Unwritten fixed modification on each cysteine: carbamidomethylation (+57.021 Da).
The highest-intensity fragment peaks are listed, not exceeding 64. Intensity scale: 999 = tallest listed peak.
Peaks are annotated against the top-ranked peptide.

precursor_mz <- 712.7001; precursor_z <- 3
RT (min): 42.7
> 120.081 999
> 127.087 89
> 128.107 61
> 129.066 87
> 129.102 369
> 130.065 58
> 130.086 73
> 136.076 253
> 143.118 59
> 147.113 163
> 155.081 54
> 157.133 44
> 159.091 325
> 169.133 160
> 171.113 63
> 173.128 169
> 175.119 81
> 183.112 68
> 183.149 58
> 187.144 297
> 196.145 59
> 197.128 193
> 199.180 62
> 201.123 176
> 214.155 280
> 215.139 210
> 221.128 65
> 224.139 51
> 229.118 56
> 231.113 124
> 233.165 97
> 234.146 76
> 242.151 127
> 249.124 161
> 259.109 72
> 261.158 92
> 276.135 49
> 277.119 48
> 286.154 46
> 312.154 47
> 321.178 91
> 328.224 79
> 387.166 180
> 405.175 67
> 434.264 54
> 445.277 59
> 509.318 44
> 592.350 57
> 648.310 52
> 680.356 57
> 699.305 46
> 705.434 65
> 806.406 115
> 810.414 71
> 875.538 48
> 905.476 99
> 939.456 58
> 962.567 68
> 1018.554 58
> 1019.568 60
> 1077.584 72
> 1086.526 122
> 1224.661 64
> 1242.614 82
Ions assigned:
147.113 y1
234.146 y2
810.414 y6
939.456 y7
1086.526 y8
1242.614 y10
242.151 b2
129.102 y1-H2O
130.086 y1-NH3
224.139 b2-H2O
680.356 b6-H2O
214.155 a2
120.081 F immonium
159.091 W immonium
Peptide candidates: {"QIVWNGPVGVFEWDKFSK": "very likely"}
Mass error: -2.6 ppm; Intensity explained: 39%; Cleavages seen: 7 of 17; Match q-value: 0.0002

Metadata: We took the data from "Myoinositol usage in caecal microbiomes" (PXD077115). Material from Gallus gallus was analysed. Conditions of this sample: material: enrichment culture cell pellet from caecal digesta; treatment: 13C-labelled myo-inositol, 1 mM; dose: 1 mM; time: 8 hour incubation; medium: anaerobic minimal medium, 39 °C. For digestion, trypsin was used. Data were collected with HCD fragmentation on Q Exactive HF.